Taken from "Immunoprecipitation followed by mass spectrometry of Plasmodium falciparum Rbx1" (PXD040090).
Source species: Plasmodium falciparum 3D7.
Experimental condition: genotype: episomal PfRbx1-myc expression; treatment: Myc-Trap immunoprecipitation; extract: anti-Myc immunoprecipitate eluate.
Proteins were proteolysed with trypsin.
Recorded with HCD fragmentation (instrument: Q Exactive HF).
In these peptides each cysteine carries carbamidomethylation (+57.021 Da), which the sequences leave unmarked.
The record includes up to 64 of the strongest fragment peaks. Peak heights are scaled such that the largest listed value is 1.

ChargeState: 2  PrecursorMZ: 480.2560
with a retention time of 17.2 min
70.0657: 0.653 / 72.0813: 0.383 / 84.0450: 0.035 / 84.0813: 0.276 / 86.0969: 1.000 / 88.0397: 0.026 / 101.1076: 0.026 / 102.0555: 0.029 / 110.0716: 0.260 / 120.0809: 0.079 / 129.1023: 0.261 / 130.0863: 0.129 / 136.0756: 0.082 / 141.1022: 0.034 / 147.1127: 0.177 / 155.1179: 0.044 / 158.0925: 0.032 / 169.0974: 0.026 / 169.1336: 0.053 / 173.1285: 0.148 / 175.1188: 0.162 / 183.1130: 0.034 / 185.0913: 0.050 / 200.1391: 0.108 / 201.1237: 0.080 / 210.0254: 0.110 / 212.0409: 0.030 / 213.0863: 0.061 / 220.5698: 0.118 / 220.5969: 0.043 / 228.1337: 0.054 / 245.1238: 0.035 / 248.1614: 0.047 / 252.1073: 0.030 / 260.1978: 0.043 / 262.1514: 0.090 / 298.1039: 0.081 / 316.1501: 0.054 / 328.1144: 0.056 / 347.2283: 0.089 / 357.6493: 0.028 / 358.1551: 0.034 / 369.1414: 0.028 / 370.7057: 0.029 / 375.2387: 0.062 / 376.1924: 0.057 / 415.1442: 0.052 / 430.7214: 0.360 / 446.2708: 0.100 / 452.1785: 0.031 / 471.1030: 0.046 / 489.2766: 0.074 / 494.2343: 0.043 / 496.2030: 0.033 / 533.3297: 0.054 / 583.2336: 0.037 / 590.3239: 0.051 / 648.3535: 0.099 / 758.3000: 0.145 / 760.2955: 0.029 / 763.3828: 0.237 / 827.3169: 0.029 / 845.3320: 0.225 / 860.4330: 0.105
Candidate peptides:
1) VPDDSVSLK (confidence 0.99)
Chemical formula: C41H70N10O16
Calculated monoisotopic mass: 958.4971 Da
Precursor error: +0.3 ppm
Cleavages seen: 7 of 8
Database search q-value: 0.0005
Source protein: Heat shock protein 90, putative (PF3D7_1443900, Q8IL32)
Annotation: 70.07 [immonium P], 72.08 [immonium V], 84.08 [immonium K-17], 86.10 [immonium L/I], 88.04 [immonium D], 101.11 [immonium K], 129.10 [y1-18], 130.09 [y1-17], 147.11 [y1], 169.13 [a2], 173.13 [int SL-28], 183.11 [int SL-18], 185.09 [int PD-28], 201.12 [int SL], 213.09 [int PD], 260.20 [y2], 328.11 [int PDD], 347.23 [y3], 415.14 [int PDDS], 430.72 [y8^2+], 496.20 [b5-18], 533.33 [y5], 648.35 [y6], 763.38 [y7], 860.43 [y8]